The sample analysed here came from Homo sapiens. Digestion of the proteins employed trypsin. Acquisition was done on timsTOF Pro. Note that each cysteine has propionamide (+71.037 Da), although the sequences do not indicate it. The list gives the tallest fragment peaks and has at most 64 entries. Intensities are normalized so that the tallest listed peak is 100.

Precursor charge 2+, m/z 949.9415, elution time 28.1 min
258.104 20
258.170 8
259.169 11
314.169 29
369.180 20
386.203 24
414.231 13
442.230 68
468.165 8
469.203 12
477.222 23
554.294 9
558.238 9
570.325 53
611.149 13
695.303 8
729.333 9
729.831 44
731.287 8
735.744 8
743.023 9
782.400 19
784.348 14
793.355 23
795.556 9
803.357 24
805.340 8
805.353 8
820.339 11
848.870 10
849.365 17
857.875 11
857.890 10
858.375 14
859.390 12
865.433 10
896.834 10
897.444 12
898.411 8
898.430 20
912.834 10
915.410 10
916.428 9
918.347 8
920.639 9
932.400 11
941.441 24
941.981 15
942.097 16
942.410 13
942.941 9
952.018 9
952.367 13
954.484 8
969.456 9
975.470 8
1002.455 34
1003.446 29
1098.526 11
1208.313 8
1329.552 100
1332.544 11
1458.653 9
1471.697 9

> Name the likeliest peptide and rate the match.
ALEQKPDDAQYYCQR
Certainty: firm, 99%

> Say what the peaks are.
314.17,b3
386.20,int EQK
442.23,b4
477.22,y3
570.33,b5
729.33,y11²⁺
782.40,b7
784.35,y12-H2O²⁺
793.36,y12²⁺
803.36,y5
848.87,y13-H2O²⁺
849.37,y13-NH3²⁺
857.88,y13²⁺
858.38,y13²⁺ 13C
897.44,b8
941.44,p-NH3²⁺
1002.46,y7
1329.55,y10

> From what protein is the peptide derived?
Protein SGT1 homolog (SUGT1, Q9Y2Z0), residues 37 to 51.

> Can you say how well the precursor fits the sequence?
Against the calculated m/z of 949.9387, the error is +2.9 ppm.